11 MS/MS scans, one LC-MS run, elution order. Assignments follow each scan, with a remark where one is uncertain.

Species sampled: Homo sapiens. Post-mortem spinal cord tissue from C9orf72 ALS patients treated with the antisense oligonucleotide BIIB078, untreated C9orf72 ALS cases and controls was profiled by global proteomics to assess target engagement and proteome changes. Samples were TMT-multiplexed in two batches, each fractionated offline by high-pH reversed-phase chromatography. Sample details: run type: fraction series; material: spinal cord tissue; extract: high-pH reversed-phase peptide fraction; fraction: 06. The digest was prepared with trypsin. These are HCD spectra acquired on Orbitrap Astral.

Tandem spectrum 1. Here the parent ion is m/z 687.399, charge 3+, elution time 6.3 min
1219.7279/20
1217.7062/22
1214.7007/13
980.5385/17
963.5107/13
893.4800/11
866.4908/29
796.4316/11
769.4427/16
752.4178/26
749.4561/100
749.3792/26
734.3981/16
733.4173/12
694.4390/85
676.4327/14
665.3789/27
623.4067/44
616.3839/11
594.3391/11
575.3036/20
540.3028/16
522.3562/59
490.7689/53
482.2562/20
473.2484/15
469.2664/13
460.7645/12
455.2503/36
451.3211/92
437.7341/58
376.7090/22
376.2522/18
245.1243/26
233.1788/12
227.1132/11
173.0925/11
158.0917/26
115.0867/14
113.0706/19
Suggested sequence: [TMTpro]-TTSASR[Deamidated]AVSSLATAK[TMTpro] - probable, 90%
Peak identities:
AT internal: 173.0925
SR[Deamidated]-H2O internal: 227.1132
SR[Deamidated] internal: 245.1243
y1: 451.3211
b6^2: 455.2503
b7-NH3^2: 482.2562
b7^2: 490.7689
y2: 522.3562
b8^2: 540.3028
b9-NH3^2: 575.3036
b3: 594.3391
y3: 623.4067
b4: 665.3789
y4-H2O: 676.4327
y4: 694.4390
b5-H2O: 734.3981
b5: 752.4178
b14-H2O^2: 796.4316
b7-NH3: 963.5107
b7: 980.5385

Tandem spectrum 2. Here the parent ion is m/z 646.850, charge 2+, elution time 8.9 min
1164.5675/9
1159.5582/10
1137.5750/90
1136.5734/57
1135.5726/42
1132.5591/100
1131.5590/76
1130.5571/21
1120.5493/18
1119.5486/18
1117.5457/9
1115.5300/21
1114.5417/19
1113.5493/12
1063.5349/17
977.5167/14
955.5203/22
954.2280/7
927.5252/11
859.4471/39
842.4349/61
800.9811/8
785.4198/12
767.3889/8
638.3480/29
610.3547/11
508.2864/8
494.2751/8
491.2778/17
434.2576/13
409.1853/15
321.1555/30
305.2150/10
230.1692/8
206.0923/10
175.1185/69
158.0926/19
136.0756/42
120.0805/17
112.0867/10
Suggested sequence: [TMTpro]-EGFFGLYR - confident, 99%
Peak identities:
immonium R-NH3: 112.0867
immonium F: 120.0805
immonium Y: 136.0756
y1-NH3: 158.0926
y1: 175.1185
cleaved tag: 305.2150
y2-NH3: 321.1555
GFFG internal: 409.1853
b1: 434.2576
b2: 491.2778
y4: 508.2864
a3: 610.3547
b3: 638.3480
b4: 785.4198
b5: 842.4349
y7: 859.4471
a6: 927.5252
b6: 955.5203

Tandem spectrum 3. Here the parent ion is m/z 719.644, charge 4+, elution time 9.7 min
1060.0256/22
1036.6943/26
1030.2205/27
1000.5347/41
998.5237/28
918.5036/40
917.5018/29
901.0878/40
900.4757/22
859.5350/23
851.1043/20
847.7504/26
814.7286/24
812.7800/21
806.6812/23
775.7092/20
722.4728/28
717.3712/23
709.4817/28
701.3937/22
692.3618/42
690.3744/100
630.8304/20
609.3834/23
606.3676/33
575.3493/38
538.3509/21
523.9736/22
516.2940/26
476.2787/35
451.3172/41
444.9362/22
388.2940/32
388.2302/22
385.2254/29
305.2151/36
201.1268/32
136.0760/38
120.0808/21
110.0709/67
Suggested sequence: [TMTpro]-NGVDINIC[Carbamidomethyl]NQNGLNALHLASK[TMTpro] with an M+2 precursor - confident, 98%
Peak identities:
immonium H: 110.0709
cleaved tag: 305.2151
y1: 451.3172
b2: 476.2787
y12^3: 523.9736
y2: 538.3509
b3: 575.3493
y3: 609.3834
b4: 690.3744
y4: 722.4728
y5: 859.5350
b6-NH3: 900.4757
b6: 917.5018
b6 iso1: 918.5036

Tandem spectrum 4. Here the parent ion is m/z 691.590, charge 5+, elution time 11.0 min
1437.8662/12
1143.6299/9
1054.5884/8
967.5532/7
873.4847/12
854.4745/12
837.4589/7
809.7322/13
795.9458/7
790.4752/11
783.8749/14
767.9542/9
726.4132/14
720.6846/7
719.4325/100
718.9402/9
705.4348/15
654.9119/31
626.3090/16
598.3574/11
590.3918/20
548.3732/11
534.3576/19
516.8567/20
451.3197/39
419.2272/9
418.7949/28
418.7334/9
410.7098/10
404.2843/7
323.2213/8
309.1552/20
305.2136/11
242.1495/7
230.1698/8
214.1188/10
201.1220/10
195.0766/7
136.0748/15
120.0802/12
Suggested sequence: [TMTpro]-VK[TMTpro]PVFEEPPNPTNVEISLQQM[Oxidation]K[TMTpro] with an M+1 precursor - confident, 98%
Peak identities:
immonium F: 120.0802
IS internal: 201.1220
NV internal: 214.1188
LQ internal: 242.1495
cleaved tag: 305.2136
PPN internal: 309.1552
b1: 404.2843
b2^2: 418.7949
y4-NH3^2: 419.2272
y1: 451.3197
b4^2: 516.8567
y2-CH4SO: 534.3576
b5^2: 590.3918
y2: 598.3574
b6^2: 654.9119
b7^2: 719.4325
y3: 726.4132
b8^2: 767.9542
y4-CH4SO: 790.4752
y4-NH3: 837.4589
y4: 854.4745
y5: 967.5532
y6: 1054.5884
b15^2: 1143.6299
b7: 1437.8662

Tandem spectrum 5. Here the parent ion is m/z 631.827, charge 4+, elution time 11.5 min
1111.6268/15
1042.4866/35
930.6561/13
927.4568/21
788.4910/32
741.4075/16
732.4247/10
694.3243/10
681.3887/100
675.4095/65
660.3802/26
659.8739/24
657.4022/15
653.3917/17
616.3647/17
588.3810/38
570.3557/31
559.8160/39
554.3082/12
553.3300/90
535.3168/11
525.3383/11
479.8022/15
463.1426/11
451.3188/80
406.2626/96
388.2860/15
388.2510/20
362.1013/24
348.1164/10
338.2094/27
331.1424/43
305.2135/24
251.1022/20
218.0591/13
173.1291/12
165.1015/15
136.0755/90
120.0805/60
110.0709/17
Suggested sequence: [TMTpro]-TFQMDDYSLC[Carbamidomethyl]GLISHK[TMTpro] with an M+1 precursor - confident, 99%
Peak identities:
immonium H: 110.0709
immonium F: 120.0805
immonium Y: 136.0755
C[Carbamidomethyl]G internal: 218.0591
YS internal: 251.1022
cleaved tag: 305.2135
LC[Carbamidomethyl]G internal: 331.1424
y3^2: 338.2094
MDD internal: 362.1013
b1: 406.2626
y1: 451.3188
y6^2: 479.8022
a2: 525.3383
b2-H2O: 535.3168
b2: 553.3300
y7^2: 559.8160
y2: 588.3810
y8^2: 616.3647
a3: 653.3917
y3-H2O: 657.4022
y9^2: 659.8739
y9^2 iso1: 660.3802
y3: 675.4095
b3: 681.3887
y10^2: 741.4075
y4: 788.4910
b5: 927.4568
b6: 1042.4866

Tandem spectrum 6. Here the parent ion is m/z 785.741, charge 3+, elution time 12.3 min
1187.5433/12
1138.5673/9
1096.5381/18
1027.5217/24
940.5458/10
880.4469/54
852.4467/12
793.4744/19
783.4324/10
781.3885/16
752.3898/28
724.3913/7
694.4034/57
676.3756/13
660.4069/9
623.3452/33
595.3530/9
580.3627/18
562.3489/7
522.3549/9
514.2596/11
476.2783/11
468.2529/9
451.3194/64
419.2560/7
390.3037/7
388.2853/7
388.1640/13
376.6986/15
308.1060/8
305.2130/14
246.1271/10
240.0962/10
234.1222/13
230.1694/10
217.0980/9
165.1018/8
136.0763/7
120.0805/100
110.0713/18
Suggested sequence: [TMTpro]-NGFEQFC[Carbamidomethyl]INFVNEK[TMTpro] with an M+1 precursor - confident, 99%
Peak identities:
immonium F: 120.0805
cleaved tag: 305.2130
FC[Carbamidomethyl] internal: 308.1060
C[Carbamidomethyl]IN internal: 388.1640
b1: 419.2560
y1: 451.3194
b2: 476.2783
y2-H2O: 562.3489
y2: 580.3627
a3: 595.3530
b3: 623.3452
y3: 694.4034
a4: 724.3913
b4: 752.3898
y4: 793.4744
a5: 852.4467
b5: 880.4469
y5: 940.5458
b6: 1027.5217
b7: 1187.5433

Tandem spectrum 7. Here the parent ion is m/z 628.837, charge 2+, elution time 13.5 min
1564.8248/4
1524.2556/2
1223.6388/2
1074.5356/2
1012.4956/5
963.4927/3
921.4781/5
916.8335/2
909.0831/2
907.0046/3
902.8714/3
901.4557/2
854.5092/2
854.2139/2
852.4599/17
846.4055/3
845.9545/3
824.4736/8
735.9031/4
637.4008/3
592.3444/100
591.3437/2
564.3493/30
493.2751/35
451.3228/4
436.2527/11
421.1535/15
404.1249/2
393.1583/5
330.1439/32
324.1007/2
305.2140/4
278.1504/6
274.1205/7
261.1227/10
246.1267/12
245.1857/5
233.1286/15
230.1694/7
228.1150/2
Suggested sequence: [TMTpro]-MGVPYC[Carbamidomethyl]II - probable, 95%
Peak identities:
PY-CO internal: 233.1286
y2: 245.1857
C[Carbamidomethyl]I-CO internal: 246.1267
PY internal: 261.1227
C[Carbamidomethyl]I internal: 274.1205
cleaved tag: 305.2140
YC[Carbamidomethyl] internal: 324.1007
PYC[Carbamidomethyl] internal: 421.1535
b1: 436.2527
b2: 493.2751
a3: 564.3493
b3: 592.3444
b5: 852.4599
b6: 1012.4956

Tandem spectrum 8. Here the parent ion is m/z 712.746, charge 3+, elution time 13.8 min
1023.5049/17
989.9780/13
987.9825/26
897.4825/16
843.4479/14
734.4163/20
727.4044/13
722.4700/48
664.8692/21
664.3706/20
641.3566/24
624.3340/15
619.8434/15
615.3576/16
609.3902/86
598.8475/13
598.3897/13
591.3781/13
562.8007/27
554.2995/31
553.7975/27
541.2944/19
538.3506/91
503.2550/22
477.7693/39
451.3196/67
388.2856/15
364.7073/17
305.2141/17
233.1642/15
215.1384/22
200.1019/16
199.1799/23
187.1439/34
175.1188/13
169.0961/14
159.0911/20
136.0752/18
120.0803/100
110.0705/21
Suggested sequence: TLAQLNPESSLFIIASK[TMTpro] - probable, 90%
Peak identities:
immonium F: 120.0803
a2: 187.1439
AQ internal: 200.1019
b2: 215.1384
cleaved tag: 305.2141
y1: 451.3196
y2: 538.3506
y3-H2O: 591.3781
y3: 609.3902
b6-NH3: 624.3340
b6: 641.3566
y4: 722.4700
b10-H2O: 1023.5049

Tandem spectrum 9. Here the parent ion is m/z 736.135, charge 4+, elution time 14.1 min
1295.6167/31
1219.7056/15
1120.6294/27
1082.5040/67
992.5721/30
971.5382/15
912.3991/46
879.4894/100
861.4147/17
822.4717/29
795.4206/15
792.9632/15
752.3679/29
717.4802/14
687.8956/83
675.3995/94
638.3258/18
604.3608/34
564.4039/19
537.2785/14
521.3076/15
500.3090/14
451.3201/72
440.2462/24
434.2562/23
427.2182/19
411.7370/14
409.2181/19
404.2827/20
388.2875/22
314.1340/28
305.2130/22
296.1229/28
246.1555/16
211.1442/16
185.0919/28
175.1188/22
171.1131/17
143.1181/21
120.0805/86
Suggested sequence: [TMTpro]-ELGAFGLQVPSELGGVGLC[Carbamidomethyl]NTQYAR with an M+1 precursor - confident, 99%
Peak identities:
immonium F: 120.0805
LG-CO internal: 143.1181
LG internal: 171.1131
y1: 175.1188
PS internal: 185.0919
y2: 246.1555
PSE-H2O internal: 296.1229
cleaved tag: 305.2130
PSE internal: 314.1340
y3: 409.2181
PSEL internal: 427.2182
b1: 434.2562
y4: 537.2785
b3: 604.3608
y5: 638.3258
b4: 675.3995
y6: 752.3679
b5: 822.4717
y16^2: 861.4147
b6: 879.4894
y7: 912.3991
b7: 992.5721
y9: 1082.5040
b8: 1120.6294
b9: 1219.7056
y12: 1295.6167

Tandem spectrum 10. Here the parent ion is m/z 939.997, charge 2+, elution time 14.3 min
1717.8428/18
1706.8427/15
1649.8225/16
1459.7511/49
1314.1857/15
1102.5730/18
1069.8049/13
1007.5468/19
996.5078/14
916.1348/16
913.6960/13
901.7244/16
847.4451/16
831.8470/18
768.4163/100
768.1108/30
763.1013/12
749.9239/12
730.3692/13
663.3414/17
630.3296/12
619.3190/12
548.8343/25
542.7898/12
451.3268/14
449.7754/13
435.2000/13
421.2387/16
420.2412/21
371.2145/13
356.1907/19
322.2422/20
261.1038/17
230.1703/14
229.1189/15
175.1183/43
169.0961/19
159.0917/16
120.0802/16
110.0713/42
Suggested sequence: [TMTpro]-DGWIQNLQALMER with an M+1 precursor - confident, 99%
Peak identities:
immonium W: 159.0917
y1: 175.1183
IQN internal: 356.1907
b1: 420.2412
y3: 435.2000
y5: 619.3190
b3: 663.3414
y9: 1102.5730

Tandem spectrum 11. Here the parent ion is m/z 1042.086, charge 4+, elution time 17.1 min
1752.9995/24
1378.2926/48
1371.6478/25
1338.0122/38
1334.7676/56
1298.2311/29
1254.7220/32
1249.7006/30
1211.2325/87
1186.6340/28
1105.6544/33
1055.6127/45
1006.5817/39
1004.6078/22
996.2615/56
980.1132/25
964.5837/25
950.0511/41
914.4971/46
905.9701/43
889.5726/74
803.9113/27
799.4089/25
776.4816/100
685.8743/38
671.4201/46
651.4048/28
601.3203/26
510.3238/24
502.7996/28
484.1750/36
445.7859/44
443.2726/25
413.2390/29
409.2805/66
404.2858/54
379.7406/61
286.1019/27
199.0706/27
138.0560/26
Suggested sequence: [TMTpro]-VTLSALDTSESSFTPLVVIELAQDVK[TMTpro]EETK[TMTpro] with an M+3 precursor - possible, 60%
Peak identities:
b1: 404.2858
PLVV internal: 409.2805
y6^2: 671.4201
b5: 776.4816
b6: 889.5726
b7: 1004.6078
y13^2: 1055.6127
b8: 1105.6544